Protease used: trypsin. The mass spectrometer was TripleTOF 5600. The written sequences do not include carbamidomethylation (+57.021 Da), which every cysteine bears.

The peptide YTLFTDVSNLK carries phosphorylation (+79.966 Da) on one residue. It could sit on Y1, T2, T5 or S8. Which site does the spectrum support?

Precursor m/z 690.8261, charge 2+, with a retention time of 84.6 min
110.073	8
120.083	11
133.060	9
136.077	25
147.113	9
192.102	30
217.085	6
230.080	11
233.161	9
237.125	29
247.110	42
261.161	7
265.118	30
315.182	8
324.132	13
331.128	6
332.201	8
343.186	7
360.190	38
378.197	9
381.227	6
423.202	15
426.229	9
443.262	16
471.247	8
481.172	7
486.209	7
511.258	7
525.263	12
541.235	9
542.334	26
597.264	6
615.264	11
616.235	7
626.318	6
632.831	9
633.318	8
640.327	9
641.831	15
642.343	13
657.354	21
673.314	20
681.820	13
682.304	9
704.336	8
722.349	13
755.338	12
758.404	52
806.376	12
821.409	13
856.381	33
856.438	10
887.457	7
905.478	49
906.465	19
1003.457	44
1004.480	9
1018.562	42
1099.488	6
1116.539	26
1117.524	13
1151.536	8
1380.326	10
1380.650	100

Modified at S8: YTLFTDVS[Phospho]NLK. With the modification on S8 there is a fit to y4 at 541.235, b5 at 626.318 and y6 at 755.338; with it on T5 there is not. Putting the modification on S8 matches b2 at 265.118, y7 at 856.381 and y8 at 1003.457; putting it on T2 does not. b2 at 265.118, y7 at 856.381 and y8 at 1003.457: consistent with S8, not with Y1.

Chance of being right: 0.99
What each peak is: y1 +K (147.113) | y4 +S[Phospho]NL (541.235) | y6 +DV (755.338) | y7 +T (856.381) | y8 +F (1003.457) | y9 +L (1116.539) | b2 +YT (265.118) | b3 +L (378.197) | b4 +F (525.263) | b5 +T (626.318) | y4-H3PO4 (443.262) | y5-H3PO4 (542.334) | y6-H3PO4 (657.354) | y7-H3PO4 (758.404) | y8-H3PO4 (905.478) | y9-H3PO4 (1018.562) | y9-NH3 (1099.488) | b2-H2O (247.110) | b3-H2O (360.190) | a2 (237.125) | precursor-H3PO4++ (641.831) | precursor-H2O++ (681.820) | precursor-NH3++ (682.304) | precursor (1380.650) | internal LF (261.161) | imm. F (120.083) | imm. Y (136.077)